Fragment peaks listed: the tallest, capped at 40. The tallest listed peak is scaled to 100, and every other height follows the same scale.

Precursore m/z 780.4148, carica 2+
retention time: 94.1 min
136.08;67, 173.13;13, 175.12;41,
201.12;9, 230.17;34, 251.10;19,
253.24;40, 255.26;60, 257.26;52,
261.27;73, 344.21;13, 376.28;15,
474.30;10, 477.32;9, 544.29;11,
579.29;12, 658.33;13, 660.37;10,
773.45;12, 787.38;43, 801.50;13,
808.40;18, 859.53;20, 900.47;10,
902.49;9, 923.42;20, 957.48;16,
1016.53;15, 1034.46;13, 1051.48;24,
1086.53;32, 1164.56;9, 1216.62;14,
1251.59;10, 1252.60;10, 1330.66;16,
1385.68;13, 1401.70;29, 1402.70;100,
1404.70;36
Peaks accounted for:
175.12,y1
230.17,cleaved tag
344.21,b1
474.30,y4
544.29,b3
658.33,b4
660.37,y6
773.45,y7
787.38,b5
900.47,b6
902.49,y8
957.48,b7
1016.53,y9
1086.53,b8
1216.62,y11
Match: (+229.16)-NAENELGEVTVR
P(correct): 0.99
Calculated monoisotopic mass: 1558.8154 Da
Error: -0.2 ppm
Backbone bonds with an ion: 8 of 11
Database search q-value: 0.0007
Neutral mass: 1558.815 Da

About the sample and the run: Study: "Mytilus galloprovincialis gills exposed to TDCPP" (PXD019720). The sample was obtained from Mytilus galloprovincialis. The sample: run type: fraction series; material: gills; mixed conditions: control, solvent control (acetone) and TDCPP 10 µg/L at 7 and 28 days; extract: high pH reversed-phase peptide fraction; fraction: fraction 1. enzyme=trypsin. The measurements were made on LTQ Orbitrap Elite.